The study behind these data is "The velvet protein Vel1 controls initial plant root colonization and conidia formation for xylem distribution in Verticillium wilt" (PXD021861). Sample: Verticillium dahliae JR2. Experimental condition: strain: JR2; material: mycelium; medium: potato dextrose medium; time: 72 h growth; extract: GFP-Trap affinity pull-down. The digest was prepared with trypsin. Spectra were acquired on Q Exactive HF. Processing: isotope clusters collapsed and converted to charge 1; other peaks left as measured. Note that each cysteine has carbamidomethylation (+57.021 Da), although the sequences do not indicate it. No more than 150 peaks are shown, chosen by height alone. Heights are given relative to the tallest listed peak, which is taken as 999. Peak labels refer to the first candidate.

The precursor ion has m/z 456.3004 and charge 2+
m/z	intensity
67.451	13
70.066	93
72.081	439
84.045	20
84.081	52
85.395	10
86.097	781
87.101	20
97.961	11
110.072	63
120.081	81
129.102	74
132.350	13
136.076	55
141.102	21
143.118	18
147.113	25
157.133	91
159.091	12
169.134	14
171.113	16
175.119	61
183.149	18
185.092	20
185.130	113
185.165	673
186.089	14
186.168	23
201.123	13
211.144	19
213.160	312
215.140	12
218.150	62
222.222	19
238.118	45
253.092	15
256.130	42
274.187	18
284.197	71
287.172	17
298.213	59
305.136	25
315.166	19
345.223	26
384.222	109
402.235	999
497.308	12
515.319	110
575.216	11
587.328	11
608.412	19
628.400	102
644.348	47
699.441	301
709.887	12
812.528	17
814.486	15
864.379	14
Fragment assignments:
y_1: 147.113
y_2: 218.150
y_4: 402.235
y_5: 515.319
y_6: 628.400
y_7: 699.441
y_8: 812.528
b_2: 213.160
b_3: 284.197
y_1-H2O: 129.102
y_2-NH3: 201.123
y_3-H2O: 287.172
y_4-H2O: 384.222
y_5-H2O: 497.308
a_2: 185.165
LA-CO internal: 157.133
IP-CO internal: 183.149
PS internal: 185.092
LA internal: 185.130
IP internal: 211.144
PSA-H2O internal: 238.118
PSA internal: 256.130
LAL internal: 298.213
imm(P): 70.066
imm(V): 72.081
imm(K-NH3): 84.081
imm(L/I): 86.097
imm(L/I) 13C: 87.101
a_2 13C: 186.168
Potential peptides:
1. VLALIPSAK (confidence 0.99)
Mods: none
Elemental formula: C43H78N10O11
Calculated monoisotopic mass: 910.5852 Da
Mass error: +1.2 ppm
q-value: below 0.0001
Protein: 3-oxoacyl-[acyl-carrier-protein] reductase (BJF96_g6287, A0A366NFM8)
Organism: Verticillium dahliae